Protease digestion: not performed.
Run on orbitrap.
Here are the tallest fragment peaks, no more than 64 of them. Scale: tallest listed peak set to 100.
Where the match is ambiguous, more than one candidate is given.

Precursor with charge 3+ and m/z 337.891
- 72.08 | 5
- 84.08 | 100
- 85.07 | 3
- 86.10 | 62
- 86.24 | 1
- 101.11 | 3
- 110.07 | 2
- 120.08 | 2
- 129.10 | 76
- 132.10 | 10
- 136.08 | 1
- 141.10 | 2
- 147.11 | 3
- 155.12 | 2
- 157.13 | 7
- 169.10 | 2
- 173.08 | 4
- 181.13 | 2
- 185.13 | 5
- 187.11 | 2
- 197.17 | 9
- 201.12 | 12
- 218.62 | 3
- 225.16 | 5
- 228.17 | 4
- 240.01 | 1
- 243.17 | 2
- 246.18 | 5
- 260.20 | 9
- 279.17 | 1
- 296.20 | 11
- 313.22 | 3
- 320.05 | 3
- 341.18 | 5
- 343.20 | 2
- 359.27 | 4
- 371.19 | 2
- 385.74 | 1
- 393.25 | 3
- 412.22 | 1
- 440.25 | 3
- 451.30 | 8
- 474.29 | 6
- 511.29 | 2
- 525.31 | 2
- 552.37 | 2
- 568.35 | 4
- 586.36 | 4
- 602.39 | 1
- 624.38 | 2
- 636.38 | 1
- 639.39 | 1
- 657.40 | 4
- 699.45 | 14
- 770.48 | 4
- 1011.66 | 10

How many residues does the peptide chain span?
The peptide is 9 residues long.

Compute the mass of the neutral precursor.
M = (m/z − 1.00728) × 3 = 1010.651 Da.

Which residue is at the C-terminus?
L/I, that is, leucine or isoleucine.

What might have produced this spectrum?
KLAPKDVKI, near certain, 99%

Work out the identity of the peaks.
imm V = 72.08; imm K-NH3 = 84.08; imm L/I = 86.10; a1 = 101.11; y1 = 132.10; b2-NH3 = 225.16; y2-NH3 = 243.17; y2 = 260.20; b3-NH3 = 296.20; b3 = 313.22; int PKD = 341.18; int KDV = 343.20; y3 = 359.27; y7^2 = 385.74; b4-NH3 = 393.25; int PKDV = 440.25; y4 = 474.29; int PKDVK = 568.35; y5 = 602.39; b6-NH3 = 636.38; y6 = 699.45; y7 = 770.48; precursor = 1011.66

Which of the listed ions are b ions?
b3.